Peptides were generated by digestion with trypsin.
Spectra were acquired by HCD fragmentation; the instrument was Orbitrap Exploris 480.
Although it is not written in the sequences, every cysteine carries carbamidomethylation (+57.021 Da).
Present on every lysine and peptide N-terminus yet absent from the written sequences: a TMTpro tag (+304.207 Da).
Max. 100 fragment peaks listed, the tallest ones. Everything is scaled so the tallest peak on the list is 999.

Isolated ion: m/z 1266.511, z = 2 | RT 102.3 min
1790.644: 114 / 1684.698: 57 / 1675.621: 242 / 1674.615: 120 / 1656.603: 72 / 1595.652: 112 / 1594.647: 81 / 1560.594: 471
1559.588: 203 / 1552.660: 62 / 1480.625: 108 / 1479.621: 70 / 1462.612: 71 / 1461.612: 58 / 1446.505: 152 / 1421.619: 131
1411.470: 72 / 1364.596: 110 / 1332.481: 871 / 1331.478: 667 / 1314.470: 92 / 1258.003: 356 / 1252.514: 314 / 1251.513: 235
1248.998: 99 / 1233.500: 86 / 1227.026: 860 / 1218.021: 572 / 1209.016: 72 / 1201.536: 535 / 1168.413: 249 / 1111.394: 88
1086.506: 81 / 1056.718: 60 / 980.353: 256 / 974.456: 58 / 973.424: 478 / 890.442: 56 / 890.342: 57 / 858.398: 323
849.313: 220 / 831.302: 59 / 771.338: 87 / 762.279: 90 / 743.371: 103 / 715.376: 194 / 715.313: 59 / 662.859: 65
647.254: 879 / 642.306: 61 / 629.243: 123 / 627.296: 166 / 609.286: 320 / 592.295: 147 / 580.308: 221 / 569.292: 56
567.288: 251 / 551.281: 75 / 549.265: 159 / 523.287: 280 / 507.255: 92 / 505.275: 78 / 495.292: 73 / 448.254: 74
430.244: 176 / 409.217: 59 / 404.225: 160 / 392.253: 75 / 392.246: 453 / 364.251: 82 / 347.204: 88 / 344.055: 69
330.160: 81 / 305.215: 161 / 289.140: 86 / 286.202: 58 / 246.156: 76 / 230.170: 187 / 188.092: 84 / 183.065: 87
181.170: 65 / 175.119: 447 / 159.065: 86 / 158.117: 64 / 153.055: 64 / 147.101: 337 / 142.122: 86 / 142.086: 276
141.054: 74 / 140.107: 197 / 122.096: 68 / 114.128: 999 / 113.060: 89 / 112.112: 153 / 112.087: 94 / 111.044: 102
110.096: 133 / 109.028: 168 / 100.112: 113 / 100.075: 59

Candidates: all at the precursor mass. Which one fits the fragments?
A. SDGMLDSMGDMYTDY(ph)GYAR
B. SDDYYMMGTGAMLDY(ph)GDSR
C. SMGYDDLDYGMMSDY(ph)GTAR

SMGYDDLDYGMMSDY(ph)GTAR, choice C.

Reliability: very strong, 99%
Peaks accounted for:
- y1, 175.119
- y2, 246.156
- y3, 347.204
- y4, 404.225
- y5, 647.254
- y6, 762.279
- y7, 849.313
- y8, 980.353
- y9, 1111.394
- y10, 1168.413
- y11, 1331.478
- y12, 1446.505
- y13, 1559.588
- y14, 1674.615
- b1, 392.246
- b2, 523.287
- b3, 580.308
- b4, 743.371
- b5, 858.398
- b6, 973.424
- b7, 1086.506
- b8, 1201.536
- b9, 1364.596
- b10, 1421.619
- b11, 1552.660
- y5-H2O, 629.243
- y7-H2O, 831.302
- y14-H2O, 1656.603
- b2-H2O, 505.275
- a1, 364.251
- a2, 495.292
- a4, 715.376
- precursor-NH3 2+, 1258.003
- imm. R-NH3, 112.087
- cleaved tag, 305.215
- y11 13C, 1332.481